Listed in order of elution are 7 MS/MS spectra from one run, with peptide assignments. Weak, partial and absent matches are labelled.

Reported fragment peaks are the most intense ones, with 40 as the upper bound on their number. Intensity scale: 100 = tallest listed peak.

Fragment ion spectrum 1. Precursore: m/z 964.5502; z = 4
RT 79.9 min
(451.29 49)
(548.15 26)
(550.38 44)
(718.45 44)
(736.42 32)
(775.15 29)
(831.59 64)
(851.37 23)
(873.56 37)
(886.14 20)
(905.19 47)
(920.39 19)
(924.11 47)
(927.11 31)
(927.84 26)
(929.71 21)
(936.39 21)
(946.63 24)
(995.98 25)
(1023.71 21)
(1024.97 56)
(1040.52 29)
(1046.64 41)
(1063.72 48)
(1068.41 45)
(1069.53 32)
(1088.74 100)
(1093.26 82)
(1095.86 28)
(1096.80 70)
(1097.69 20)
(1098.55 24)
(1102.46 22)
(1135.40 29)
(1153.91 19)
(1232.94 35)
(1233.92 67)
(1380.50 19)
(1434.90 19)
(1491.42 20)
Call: [+304.2071]-MIGGK[+304.2071]PQDIIFTSGGTESNNLVIHSVVK[+304.2071] as its M+1 isotope
Confidence in the match: 0.90
From protein: Selenocysteine lyase (SCLY, Q96I15)
Precursor neutral mass: 3854.172 Da (M+1 peak)
Order not shown by the fragments: M1-K5, P6-I9, T12-S13, G14-V22, S25-V26
Peaks accounted for: y1 (451.29) | y2 (550.38) | y4 (736.42) | y5 (873.56) | y15 2+ (929.71) | y17 2+ (1023.71) | y19 2+ (1153.91) | y23 2+ (1380.50) | b9 2+ (775.15) | b10 2+ (831.59) | b11 2+ (905.19) | b22 2+ (1434.90) | b23 2+ (1491.42) | b24 3+ (1040.52) | b26 3+ (1102.46) | b27 3+ (1135.40) | b8 2+ or y4-H2O (718.45)

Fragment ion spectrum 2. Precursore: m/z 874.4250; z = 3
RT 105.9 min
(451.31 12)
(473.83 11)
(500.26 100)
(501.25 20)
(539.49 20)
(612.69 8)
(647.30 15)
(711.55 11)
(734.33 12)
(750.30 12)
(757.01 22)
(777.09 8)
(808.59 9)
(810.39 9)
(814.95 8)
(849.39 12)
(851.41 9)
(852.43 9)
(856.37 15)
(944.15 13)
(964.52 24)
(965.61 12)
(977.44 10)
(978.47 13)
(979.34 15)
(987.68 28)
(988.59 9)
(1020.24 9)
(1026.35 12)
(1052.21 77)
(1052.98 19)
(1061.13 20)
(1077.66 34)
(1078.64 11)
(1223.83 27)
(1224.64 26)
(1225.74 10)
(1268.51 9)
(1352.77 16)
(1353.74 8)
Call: [+304.2071]-SNIMTLLFQC[+57.0215]MQDSM[+15.9949]PEVR as its M+1 isotope
Confidence in the match: 0.99
From protein: Transportin-2 (TNPO2, O14787)
Precursor neutral mass: 2620.253 Da (M+1 peak)
Order not shown by the fragments: S1-M4, P16-V18
Peaks accounted for: y4 (500.26) | y5 (647.30) | y6 (734.33) | y7 (849.39) | y8 (977.44) | y10 (1268.51) | b4 (750.30) | b5 (851.41) | b6 (964.52) | b7 (1077.66) | b7 2+ (539.49) | b8 2+ (612.69) | b9 (1352.77) | b10 2+ (757.01) | b13 2+ (944.15) | b14 2+ (987.68) | b15 2+ (1061.13) | b18 2+ (1223.83) | b14-H2O 2+ (978.47) | b15-H2O 2+ (1052.21) | y4 isotope (501.25) | b6 isotope (965.61) | b7 isotope (1078.64) | b9 isotope (1353.74)

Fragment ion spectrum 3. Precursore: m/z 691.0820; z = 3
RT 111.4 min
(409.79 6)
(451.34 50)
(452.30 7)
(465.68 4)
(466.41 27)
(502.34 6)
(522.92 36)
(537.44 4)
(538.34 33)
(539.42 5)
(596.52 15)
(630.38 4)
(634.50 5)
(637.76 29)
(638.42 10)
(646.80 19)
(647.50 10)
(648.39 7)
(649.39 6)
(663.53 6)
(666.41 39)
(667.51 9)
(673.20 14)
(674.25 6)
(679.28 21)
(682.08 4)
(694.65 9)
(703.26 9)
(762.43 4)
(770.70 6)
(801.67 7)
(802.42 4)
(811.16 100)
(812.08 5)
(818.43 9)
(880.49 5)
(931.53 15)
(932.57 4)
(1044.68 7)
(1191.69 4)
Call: [+304.2071]-GN[+0.9840]LEVLLFTIQSK[+304.2071]
Confidence in the match: 0.90
Precursor neutral mass: 2070.224 Da
Order not shown by the fragments: G1-V5
Peaks accounted for: y1 (451.34) | y2 (538.34) | y3 (666.41) | y5 (880.49) | b5 (818.43) | b6 (931.53) | b6 2+ (466.41) | b7 (1044.68) | b7 2+ (522.92) | b8 (1191.69) | b8 2+ (596.52) | b9 2+ (646.80) | b10 2+ (703.26) | b12 2+ (811.16) | y4-NH3 (762.43) | b9-H2O 2+ (637.76) | b10-H2O 2+ (694.65) | y1 isotope (452.30) | y2 isotope (539.42) | y3 isotope (667.51) | b6 isotope (932.57)

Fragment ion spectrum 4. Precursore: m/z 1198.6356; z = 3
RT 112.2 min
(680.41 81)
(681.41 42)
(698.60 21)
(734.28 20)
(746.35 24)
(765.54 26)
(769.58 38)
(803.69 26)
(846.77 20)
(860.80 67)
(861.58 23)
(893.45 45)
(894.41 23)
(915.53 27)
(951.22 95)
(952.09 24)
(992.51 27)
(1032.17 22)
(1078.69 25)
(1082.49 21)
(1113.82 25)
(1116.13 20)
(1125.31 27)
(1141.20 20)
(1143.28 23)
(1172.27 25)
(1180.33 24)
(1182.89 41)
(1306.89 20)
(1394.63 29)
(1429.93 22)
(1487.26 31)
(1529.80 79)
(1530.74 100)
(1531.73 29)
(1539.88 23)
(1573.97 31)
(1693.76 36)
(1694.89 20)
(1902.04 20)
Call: [+304.2071]-LVYPPGFM[+15.9949]GLAASLYYPQQAIVFAQVSGER as its M+1 isotope
Confidence in the match: 0.60
Precursor neutral mass: 3592.885 Da (M+1 peak)
Peaks accounted for: y7 (746.35) | y8 (893.45) | y9 (992.51) | y14 (1529.80) | y14 2+ (765.54) | y15 2+ (846.77) | b3 (680.41) | b7 (1078.69) | b10 2+ (698.60) | b12 2+ (769.58) | b15 2+ (951.22) | b3 isotope (681.41) | y8 isotope (894.41)

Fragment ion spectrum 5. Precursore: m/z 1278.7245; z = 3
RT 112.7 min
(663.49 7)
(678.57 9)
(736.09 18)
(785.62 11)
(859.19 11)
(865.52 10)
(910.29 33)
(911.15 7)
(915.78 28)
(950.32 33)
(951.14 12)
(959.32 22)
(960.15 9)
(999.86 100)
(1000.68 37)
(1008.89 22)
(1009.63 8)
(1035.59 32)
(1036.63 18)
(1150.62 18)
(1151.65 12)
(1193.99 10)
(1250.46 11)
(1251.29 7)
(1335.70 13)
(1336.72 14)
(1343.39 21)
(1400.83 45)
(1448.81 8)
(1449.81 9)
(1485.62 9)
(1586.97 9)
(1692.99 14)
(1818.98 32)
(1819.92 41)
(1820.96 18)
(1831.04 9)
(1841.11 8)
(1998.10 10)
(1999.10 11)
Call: [+304.2071]-GLYGIK[+304.2071]DDVFLSVPC[+57.0215]ILGQN[+0.9840]GISDLVK[+304.2071]
Confidence in the match: 0.98
From protein: L-lactate dehydrogenase A chain (LDHA, P00338)
Precursor neutral mass: 3833.152 Da
Order not shown by the fragments: G1-I5, K6-D7, S12-V13, P14-I16, G18-Q19, G21-I22, S23-D24, L25-K27
Peaks accounted for: y3 (663.49) | y5 (865.52) | y7 (1035.59) | y8 (1150.62) | y10 (1335.70) | y11 (1448.81) | y14 (1818.98) | y14 2+ (910.29) | y22 3+ (1009.63) | b7 2+ (678.57) | b8 2+ (736.09) | b9 2+ (785.62) | b10 2+ (859.19) | b11 2+ (915.78) | b13 2+ (1008.89) | b16 2+ (1193.99) | b17 2+ (1250.46) | b22 2+ (1485.62) | b13-H2O (1998.10) | b13-H2O 2+ (999.86) | b12 2+ or y15 2+ (959.32) | y7 isotope (1036.63) | y8 isotope (1151.65) | y10 isotope (1336.72) | y14 isotope (1819.92) | b13-H2O isotope (1999.10)

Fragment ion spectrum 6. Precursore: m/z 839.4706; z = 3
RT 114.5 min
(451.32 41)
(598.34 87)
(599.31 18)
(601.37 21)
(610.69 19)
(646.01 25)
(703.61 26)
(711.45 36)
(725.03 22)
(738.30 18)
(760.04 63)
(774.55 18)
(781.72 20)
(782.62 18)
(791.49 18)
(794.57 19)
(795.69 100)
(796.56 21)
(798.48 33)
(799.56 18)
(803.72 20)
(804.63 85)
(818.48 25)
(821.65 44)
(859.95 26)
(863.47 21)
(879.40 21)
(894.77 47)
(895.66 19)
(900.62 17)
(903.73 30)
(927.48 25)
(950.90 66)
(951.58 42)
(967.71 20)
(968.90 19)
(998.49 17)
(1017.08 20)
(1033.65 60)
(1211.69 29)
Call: [+304.2071]-TSWAIGLSVADLAESIM[+15.9949]K[+304.2071]
Confidence in the match: 0.90
From protein: L-lactate dehydrogenase A chain (LDHA, P00338)
Precursor neutral mass: 2515.390 Da
Order not shown by the fragments: T1-I5, G6-V9
Peaks accounted for: y1 (451.32) | y2 (598.34) | y3 (711.45) | y4 (798.48) | y5 (927.48) | y6 (998.49) | b5 (863.47) | b9 2+ (610.69) | b10 2+ (646.01) | b11 2+ (703.61) | b12 2+ (760.04) | b13 2+ (795.69) | b14 2+ (859.95) | b15 2+ (903.73) | y13-H2O 2+ (818.48) | b9-H2O 2+ (601.37) | b15-H2O 2+ (894.77) | b7 or b17 2+ (1033.65) | y2 isotope (599.31) | y4 isotope (799.56)

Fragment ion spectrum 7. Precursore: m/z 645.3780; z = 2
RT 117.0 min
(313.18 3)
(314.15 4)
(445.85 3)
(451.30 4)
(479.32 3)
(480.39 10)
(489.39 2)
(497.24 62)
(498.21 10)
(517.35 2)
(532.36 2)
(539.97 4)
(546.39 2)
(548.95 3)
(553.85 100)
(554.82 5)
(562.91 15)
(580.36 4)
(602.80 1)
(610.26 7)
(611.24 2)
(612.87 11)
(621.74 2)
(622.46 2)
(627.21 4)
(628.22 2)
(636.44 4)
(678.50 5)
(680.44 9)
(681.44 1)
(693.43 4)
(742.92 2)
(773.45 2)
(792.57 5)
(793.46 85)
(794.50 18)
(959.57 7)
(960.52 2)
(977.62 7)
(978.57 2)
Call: [+304.2071]-VLYLPSFF
Confidence in the match: 0.99
From protein: Mitochondrial carrier homolog 1 (MTCH1, Q9NZJ7)
Precursor neutral mass: 1288.741 Da
Order not shown by the fragments: V1-L2, P5-S6
Peaks accounted for: y2 (313.18) | y4 (497.24) | y5 (610.26) | b2 (517.35) | b3 (680.44) | b4 (793.46) | b6 (977.62) | y4-H2O (479.32) | b6-H2O (959.57) | a2 (489.39) | precursor-H2O 2+ (636.44) | y4 isotope (498.21) | y5 isotope (611.24) | b3 isotope (681.44) | b4 isotope (794.50) | b6-H2O isotope (960.52) | b6 isotope (978.57)

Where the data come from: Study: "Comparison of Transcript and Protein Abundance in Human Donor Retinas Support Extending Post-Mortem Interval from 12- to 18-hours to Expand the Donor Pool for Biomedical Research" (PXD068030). Biological source: Homo sapiens. Conditions of this sample: material: retina (macular punch inferior to fovea); mixed in multiplex: post-mortem interval 12 h and 18 h, 7 donors; fraction: high pH fraction 35% acetonitrile. Digestion was done with trypsin. Setup: Orbitrap Eclipse, CID. Fragment m/z values are accurate only to about 0.5.